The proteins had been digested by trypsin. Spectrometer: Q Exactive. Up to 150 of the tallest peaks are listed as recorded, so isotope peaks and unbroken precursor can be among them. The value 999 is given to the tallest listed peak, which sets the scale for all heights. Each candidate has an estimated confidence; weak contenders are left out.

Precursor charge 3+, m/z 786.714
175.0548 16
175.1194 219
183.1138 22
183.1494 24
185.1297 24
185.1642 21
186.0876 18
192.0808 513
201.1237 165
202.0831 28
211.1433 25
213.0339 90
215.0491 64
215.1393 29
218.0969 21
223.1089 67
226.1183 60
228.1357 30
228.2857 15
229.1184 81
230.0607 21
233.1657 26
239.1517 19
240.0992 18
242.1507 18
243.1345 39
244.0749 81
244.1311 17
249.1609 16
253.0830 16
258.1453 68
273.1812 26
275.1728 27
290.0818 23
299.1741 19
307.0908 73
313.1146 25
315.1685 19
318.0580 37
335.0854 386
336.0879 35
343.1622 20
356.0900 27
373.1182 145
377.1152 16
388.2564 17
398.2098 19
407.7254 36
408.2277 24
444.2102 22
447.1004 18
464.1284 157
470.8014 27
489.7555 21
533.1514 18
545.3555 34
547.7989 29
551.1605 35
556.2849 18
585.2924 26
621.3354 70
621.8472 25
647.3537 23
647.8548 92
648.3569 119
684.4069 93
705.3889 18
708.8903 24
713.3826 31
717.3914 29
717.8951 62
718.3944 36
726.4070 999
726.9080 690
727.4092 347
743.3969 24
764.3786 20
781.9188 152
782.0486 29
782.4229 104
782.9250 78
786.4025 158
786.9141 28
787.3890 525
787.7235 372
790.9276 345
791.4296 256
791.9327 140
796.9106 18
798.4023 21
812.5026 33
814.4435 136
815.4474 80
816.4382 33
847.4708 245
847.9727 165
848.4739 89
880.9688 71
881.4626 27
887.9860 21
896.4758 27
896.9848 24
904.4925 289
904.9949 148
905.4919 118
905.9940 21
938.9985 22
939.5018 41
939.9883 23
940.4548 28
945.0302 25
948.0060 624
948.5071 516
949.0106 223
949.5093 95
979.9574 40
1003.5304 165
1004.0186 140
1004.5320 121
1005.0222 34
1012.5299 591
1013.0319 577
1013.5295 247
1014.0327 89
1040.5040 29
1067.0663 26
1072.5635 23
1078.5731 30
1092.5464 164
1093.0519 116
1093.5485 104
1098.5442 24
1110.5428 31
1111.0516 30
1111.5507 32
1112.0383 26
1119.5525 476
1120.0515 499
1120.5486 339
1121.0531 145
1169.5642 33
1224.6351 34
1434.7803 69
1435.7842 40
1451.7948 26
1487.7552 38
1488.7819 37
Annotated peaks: 175.1194 -> y1 | 545.3555 -> y4 | 273.1812 -> y4²⁺ | 547.7989 -> y9²⁺ | 621.3354 -> y10²⁺ | 1451.7948 -> y12 | 726.4070 -> y12²⁺ | 790.9276 -> y13²⁺ | 847.4708 -> y14²⁺ | 904.4925 -> y15²⁺ | 948.0060 -> y16²⁺ | 1012.5299 -> y17²⁺ | 1092.5464 -> y18²⁺ | 335.0854 -> b2 | 464.1284 -> b3 | 551.1605 -> b4 | 1224.6351 -> y10-NH3 | 1434.7803 -> y12-NH3 | 717.8951 -> y12-NH3²⁺ | 781.9188 -> y13-H2O²⁺ | 938.9985 -> y16-H2O²⁺ | 939.5018 -> y16-NH3²⁺ | 1003.5304 -> y17-H2O²⁺ | 1004.0186 -> y17-NH3²⁺ | 533.1514 -> b4-H2O | 307.0908 -> a2 | 183.1494 -> PL-CO internal | 202.0831 -> SN internal | 211.1433 -> PL internal | 215.1393 -> TL internal | 228.1357 -> NL internal | 243.1345 -> LE internal | 290.0818 -> C(+57.02)E internal | 315.1685 -> SNL internal | 377.1152 -> C(+57.02)ES internal | 444.2102 -> ESNL internal | 336.0879 -> b2 13C | 718.3944 -> y12-NH3²⁺ 13C | 726.9080 -> y12²⁺ 13C | 727.4092 -> y12²⁺ 13C2 | 782.4229 -> y13-H2O²⁺ 13C | 782.9250 -> y13-H2O²⁺ 13C2 | 791.4296 -> y13²⁺ 13C | 791.9327 -> y13²⁺ 13C2 | 847.9727 -> y14²⁺ 13C | 848.4739 -> y14²⁺ 13C2 | 904.9949 -> y15²⁺ 13C | 905.4919 -> y15²⁺ 13C2 | 905.9940 -> y15²⁺ 13C3 | 948.5071 -> y16²⁺ 13C | 949.0106 -> y16²⁺ 13C2 | 949.5093 -> y16²⁺ 13C3 | 1013.0319 -> y17²⁺ 13C | 1013.5295 -> y17²⁺ 13C2 | 1014.0327 -> y17²⁺ 13C3 | 1093.0519 -> y18²⁺ 13C | 1093.5485 -> y18²⁺ 13C2 | 1435.7842 -> y12-NH3 13C
Possible identities:
#1 C(+71.04)C(+57.02)ESNLEPLFSGYIETLRR (90%)
Molecular formula: C101H160N28O33S2; Cleavages seen: 11 of 18; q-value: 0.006